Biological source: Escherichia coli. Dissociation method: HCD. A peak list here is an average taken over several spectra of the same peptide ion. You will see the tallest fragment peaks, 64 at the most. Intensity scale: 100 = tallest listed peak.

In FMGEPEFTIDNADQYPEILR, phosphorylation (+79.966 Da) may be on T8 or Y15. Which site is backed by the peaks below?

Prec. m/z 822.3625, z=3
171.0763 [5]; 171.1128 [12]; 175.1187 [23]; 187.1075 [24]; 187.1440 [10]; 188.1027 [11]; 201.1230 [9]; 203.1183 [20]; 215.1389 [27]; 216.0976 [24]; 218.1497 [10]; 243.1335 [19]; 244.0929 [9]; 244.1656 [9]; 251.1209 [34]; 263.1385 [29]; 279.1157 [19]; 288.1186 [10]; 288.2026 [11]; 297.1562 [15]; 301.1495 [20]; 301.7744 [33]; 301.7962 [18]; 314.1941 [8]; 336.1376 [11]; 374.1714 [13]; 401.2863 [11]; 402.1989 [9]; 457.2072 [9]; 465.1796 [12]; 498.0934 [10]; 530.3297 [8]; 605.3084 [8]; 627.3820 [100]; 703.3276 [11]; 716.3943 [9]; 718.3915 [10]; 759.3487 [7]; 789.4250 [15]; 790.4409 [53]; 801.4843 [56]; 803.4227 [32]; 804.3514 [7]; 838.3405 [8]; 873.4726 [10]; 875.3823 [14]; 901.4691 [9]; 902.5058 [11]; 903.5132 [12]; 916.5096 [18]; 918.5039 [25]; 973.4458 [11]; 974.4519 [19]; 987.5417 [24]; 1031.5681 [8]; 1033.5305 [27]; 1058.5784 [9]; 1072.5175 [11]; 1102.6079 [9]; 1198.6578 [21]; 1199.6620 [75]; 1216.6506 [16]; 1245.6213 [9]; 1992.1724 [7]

The site is T8, that is, FMGEPEFT[Phospho]IDNADQYPEILR. Compatible with y6 at 790.4409, y7 at 918.5039 and y8 at 1033.5305: T8. Not compatible: Y15.

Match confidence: very strong, 99%
Fragment annotation:
ion	m/z
y1	175.1187
a2	251.1209
b2	279.1157
y2	288.2026
y5^2	314.1941
b3	336.1376
internal-PEF	374.1714
y3	401.2863
b4	465.1796
y4	530.3297
y5	627.3820
y6	790.4409
b7	838.3405
y7-NH3	901.4691
y7	918.5039
y8	1033.5305